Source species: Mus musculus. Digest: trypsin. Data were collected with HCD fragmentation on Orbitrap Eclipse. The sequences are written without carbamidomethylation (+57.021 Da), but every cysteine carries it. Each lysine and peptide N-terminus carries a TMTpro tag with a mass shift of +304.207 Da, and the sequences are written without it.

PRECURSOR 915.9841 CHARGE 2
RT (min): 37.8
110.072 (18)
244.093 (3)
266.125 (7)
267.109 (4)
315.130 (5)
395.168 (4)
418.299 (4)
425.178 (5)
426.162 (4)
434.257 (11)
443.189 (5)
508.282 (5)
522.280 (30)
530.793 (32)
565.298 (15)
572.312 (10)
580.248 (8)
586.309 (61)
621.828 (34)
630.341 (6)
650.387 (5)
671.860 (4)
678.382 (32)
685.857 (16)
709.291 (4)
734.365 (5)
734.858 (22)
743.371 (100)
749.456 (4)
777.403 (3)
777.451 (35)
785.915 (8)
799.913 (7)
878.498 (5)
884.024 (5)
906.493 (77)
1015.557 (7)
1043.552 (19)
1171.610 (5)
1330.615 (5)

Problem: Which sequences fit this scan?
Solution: EMLVEHQAQDILT
ID confidence: confident, 99%

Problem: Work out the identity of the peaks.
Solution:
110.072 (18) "H immonium"
244.093 (3) "internal-QD"
266.125 (7) "internal-HQ"
267.109 (4) "internal-EH"
315.130 (5) "internal-AQD"
395.168 (4) "internal-EHQ"
418.299 (4) "none"
425.178 (5) "none"
426.162 (4) "none"
434.257 (11) "b1"
443.189 (5) "internal-QAQD"
508.282 (5) "none"
522.280 (30) "b6^2"
530.793 (32) "none"
565.298 (15) "b2"
572.312 (10) "none"
580.248 (8) "none"
586.309 (61) "b7^2"
621.828 (34) "b8^2"
630.341 (6) "none"
650.387 (5) "a3"
671.860 (4) "none"
678.382 (32) "b3"
685.857 (16) "b9^2"
709.291 (4) "none"
734.365 (5) "b10-H2O^2"
734.858 (22) "b10-NH3^2"
743.371 (100) "b10^2"
749.456 (4) "a4"
777.403 (3) "none"
777.451 (35) "b4"
785.915 (8) "none"
799.913 (7) "b11^2"
878.498 (5) "a5"
884.024 (5) "none"
906.493 (77) "b5"
1015.557 (7) "a6"
1043.552 (19) "b6"
1171.610 (5) "b7"
1330.615 (5) "none"

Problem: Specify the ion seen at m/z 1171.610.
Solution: m/z 1171.610 corresponds to b7, i.e. the first 7 residues (EMLVEHQ), charge 1+.